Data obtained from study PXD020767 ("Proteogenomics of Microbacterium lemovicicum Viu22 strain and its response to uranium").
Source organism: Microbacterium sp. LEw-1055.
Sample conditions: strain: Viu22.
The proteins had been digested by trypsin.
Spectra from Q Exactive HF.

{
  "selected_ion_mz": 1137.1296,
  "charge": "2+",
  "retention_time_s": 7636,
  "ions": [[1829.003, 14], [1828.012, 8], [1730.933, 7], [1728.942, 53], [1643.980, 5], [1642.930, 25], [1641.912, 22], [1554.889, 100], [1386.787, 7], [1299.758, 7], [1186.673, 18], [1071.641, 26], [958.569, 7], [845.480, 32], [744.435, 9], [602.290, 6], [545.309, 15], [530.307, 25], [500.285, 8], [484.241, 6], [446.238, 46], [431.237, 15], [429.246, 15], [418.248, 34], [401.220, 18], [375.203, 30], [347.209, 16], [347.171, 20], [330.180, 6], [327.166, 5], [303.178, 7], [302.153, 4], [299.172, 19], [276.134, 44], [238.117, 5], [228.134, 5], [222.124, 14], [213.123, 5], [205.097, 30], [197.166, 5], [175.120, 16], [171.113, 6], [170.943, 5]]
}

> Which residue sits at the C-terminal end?
Arginine (R).

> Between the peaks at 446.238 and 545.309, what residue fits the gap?
A difference of 99.071 is observed; it matches valine (V), residue mass 99.068.

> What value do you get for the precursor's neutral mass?
In daltons, 2272.245, from (m/z − 1.00728) × 2.

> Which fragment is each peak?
{"171.113": "b2", "175.120": "y1", "205.097": "int FG", "228.134": "int VQ", "276.134": "int FGA", "303.178": "y2", "347.209": "a4", "375.203": "b4", "418.248": "a5", "431.237": "y3", "446.238": "b5", "484.241": "int PASLD", "530.307": "y4", "545.309": "b6", "744.435": "y6", "845.480": "y7", "958.569": "y8", "1071.641": "y9", "1186.673": "y10", "1299.758": "y11", "1386.787": "y12", "1554.889": "y14", "1641.912": "y15", "1728.942": "y16", "1828.012": "y17", "1829.003": "y17 isotope"}

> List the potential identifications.
AVFGAVSSPASLDLLTTIVQQR (confidence 0.99)

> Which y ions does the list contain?
y1, y2, y3, y4, y6, y7, y8, y9, y10, y11, y12, y14, y15, y16 and y17.

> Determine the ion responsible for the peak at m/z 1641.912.
m/z 1641.912 is y15: the last 15 residues (SPASLDLLTTIVQQR), charge 1+.